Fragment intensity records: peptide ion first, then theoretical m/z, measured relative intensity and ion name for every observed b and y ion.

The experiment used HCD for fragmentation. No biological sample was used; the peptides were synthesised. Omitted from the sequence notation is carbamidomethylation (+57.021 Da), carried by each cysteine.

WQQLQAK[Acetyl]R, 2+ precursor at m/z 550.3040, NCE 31
175.119 110 y1
315.145 270 b2
329.206 20 y5++
345.224 70 y2
416.262 220 y3
443.204 90 b3
457.264 10 y7++
544.320 360 y4
556.288 20 b4
657.404 430 y5
785.463 999 y6
913.521 190 y7

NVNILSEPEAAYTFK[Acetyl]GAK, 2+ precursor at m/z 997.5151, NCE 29
147.113 10 y1
214.119 350 b2
275.171 50 y3
328.162 480 b3
441.246 370 b4
445.277 110 y4
554.330 90 b5
592.345 120 y5
612.817 40 y11++
641.362 30 b6
693.393 120 y6
770.404 40 b7
856.456 100 y7
927.493 90 y8
998.531 90 y9
1127.573 30 y10
1224.626 999 y11
1353.668 150 y12
1440.701 380 y13
1553.785 260 y14
1666.869 20 y15
1780.912 10 y16

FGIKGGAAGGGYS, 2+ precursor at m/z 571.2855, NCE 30
106.050 80 y1
205.097 50 b2
269.113 210 y2
318.181 30 b3
326.135 10 y3
351.700 10 b8++
380.211 60 b9++
408.722 170 b10++
437.233 90 b11++
440.178 30 y5
446.276 10 b4
503.298 10 b5
511.215 10 y6
560.319 30 b6
631.356 70 b7
696.295 10 y9
702.393 110 b8
759.415 70 b9
816.436 100 b10
824.390 50 y10
873.458 999 b11
937.474 20 y11
994.495 30 y12
1036.521 40 b12

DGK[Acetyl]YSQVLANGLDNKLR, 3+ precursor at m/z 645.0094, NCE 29
175.119 70 y1
288.203 20 y2
343.161 440 b3
408.240 20 y7++
465.262 20 y8++
500.780 60 y9++
530.341 20 y4
557.322 110 y10++
606.857 80 y11++
645.368 999 y5
670.886 80 y12++
714.402 440 y13++
795.934 559 y14++
815.473 80 y7
880.986 20 y15++
929.516 130 y8
1000.553 200 y9
1113.637 140 y10
1212.706 30 y11

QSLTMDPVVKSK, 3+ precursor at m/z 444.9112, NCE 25
147.113 40 y1
216.098 40 b2
234.145 60 y2
329.218 999 y6++
362.240 80 y3
386.732 160 y7++
430.230 50 b4
452.252 220 y8++
461.308 340 y4
502.776 440 y9++
559.318 110 y10++
560.377 140 y5
561.270 30 b5
593.810 40 b11++
602.834 60 y11++
657.429 470 y6
676.297 130 b6
772.456 180 y7
903.497 40 y8
1004.544 10 y9

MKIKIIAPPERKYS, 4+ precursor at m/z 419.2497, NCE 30
106.050 70 y1
251.165 10 b4++
260.143 70 b2
269.113 20 y2
277.158 20 y4++
292.824 20 y7+++
307.707 50 b5++
373.227 90 b3
390.206 120 y6++
391.892 10 y10+++
397.208 20 y3
434.591 40 y11+++
438.732 999 y7++
472.285 40 y12+++
474.251 280 y8++
501.322 40 b4
514.984 130 y13+++
530.793 80 y9++
553.309 20 y4
587.335 60 y10++
614.406 40 b5
651.382 40 y11++
682.352 30 y5
779.405 350 y6
798.527 10 b7
876.457 180 y7
947.495 60 y8
1060.579 20 y9

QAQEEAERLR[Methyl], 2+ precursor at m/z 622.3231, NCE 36
189.135 999 y1
200.103 300 b2
302.219 160 y2
328.162 140 b3
329.703 270 y5++
394.225 330 y6++
458.320 190 y3
458.746 50 y7++
522.775 270 y8++
528.259 120 b9++
558.294 280 y9++
587.362 40 y4
658.399 170 y5
787.442 140 y6
916.485 170 y7
942.428 170 b8
1044.543 110 y8
1055.512 200 b9

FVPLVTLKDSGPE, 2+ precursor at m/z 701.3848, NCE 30
148.060 110 y1
245.113 270 y2
247.144 110 b2
302.135 50 y3
344.197 50 b3
457.281 60 b4
504.194 20 y5
578.316 999 y11++
627.858 30 b12++
632.289 190 y6
745.373 160 y7
846.420 549 y8
945.489 609 y9
1058.573 150 y10
1155.626 220 y11

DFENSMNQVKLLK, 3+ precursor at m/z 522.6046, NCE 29
147.113 130 y1
263.103 270 b2
392.145 30 b3
421.777 70 y7++
487.297 90 y8++
501.376 170 y4
506.188 10 b4
530.813 250 y9++
587.834 579 y10++
593.220 40 b5
600.444 120 y5
652.356 999 y11++
725.890 40 y12++
728.503 60 y6
842.546 190 y7
973.586 80 y8
1060.618 80 y9
1174.661 10 y10

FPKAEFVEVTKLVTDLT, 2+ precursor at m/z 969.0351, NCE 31
233.150 229 y2
245.128 426 b2
373.223 622 b3
444.261 672 b4
449.224 115 y4
548.293 131 y5
573.303 819 b5
638.850 311 b11++
695.392 802 b12++
720.372 540 b6
744.927 639 b13++
789.472 246 y7
795.451 295 b14++
819.440 999 b7
846.975 246 y15++
852.964 982 b15++
890.519 311 y8
895.501 540 y16++
909.506 934 b16++
948.483 590 b8
989.588 147 y9
1047.551 868 b9
1118.630 279 y10
1148.599 606 b10
1217.699 262 y11
1276.694 229 b11
1364.767 147 y12
1389.778 295 b12
1488.846 262 b13
1493.810 131 y13
1564.847 164 y14

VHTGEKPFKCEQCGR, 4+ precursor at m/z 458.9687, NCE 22
237.135 333 b2
392.171 55 y3
394.511 389 y9+++
499.231 111 y12+++
524.246 111 b5
532.913 999 y13+++
578.600 222 y14+++
591.263 389 y9++

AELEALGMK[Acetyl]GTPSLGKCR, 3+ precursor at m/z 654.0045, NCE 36
175.119 140 y1
201.087 659 b2
314.171 340 b3
335.150 40 y2
409.221 80 y7++
443.214 40 b4
459.745 20 y8++
520.266 160 y4
573.308 180 y10++
633.350 40 y5
667.339 260 y12++
720.382 70 y6
723.881 110 y13++
759.400 80 y14++
817.435 999 y7
823.921 30 y15++
918.483 150 y8
975.504 789 y9
1145.609 240 y10
1333.672 190 y12